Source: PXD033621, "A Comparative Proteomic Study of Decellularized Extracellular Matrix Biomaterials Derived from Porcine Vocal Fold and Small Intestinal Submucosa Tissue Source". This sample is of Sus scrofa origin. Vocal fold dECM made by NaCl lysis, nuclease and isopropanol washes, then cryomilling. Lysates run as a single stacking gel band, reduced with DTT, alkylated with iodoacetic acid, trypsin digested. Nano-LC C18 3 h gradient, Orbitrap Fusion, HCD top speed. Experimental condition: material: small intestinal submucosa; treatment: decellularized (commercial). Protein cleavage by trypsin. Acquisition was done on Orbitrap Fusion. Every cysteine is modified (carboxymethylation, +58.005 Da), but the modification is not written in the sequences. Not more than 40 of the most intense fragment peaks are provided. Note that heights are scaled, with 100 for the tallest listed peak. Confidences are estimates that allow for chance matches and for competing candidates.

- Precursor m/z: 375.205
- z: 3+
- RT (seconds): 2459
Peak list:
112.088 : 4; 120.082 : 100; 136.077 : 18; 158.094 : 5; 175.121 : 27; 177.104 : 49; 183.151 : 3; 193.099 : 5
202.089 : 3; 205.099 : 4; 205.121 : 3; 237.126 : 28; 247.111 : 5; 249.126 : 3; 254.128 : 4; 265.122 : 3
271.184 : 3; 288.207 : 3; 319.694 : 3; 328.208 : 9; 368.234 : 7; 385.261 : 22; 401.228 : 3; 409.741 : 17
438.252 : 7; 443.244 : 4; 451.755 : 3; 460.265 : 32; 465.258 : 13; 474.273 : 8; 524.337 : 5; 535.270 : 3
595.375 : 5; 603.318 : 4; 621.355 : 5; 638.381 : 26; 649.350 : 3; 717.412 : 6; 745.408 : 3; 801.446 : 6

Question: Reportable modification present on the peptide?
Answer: No, there is none to report.

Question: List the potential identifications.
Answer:
* GFTYNRPLR [0.99]

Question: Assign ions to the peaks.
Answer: 175.121 is y1; 288.207 is y2; 385.261 is y3; 271.184 is y4(2+); 328.208 is y5(2+); 409.741 is y6(2+); 460.265 is y7(2+); 205.099 is b2; 158.094 is y1-NH3; 368.234 is y3-NH3; 524.337 is y4-NH3; 638.381 is y5-NH3; 319.694 is y5-NH3(2+); 801.446 is y6-NH3; 401.228 is y6-NH3(2+); 451.755 is y7-NH3(2+); 177.104 is a2; 237.126 is TY-CO internal; 247.111 is TY-H2O internal; 249.126 is FT internal; 265.122 is TY internal; 535.270 is TYNR internal; 112.088 is imm(R-NH3); 120.082 is imm(F); 136.077 is imm(Y)

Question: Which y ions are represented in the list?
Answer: y1, y2, y3, y4, y5, y6 and y7.

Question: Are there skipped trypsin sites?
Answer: Zero missed sites.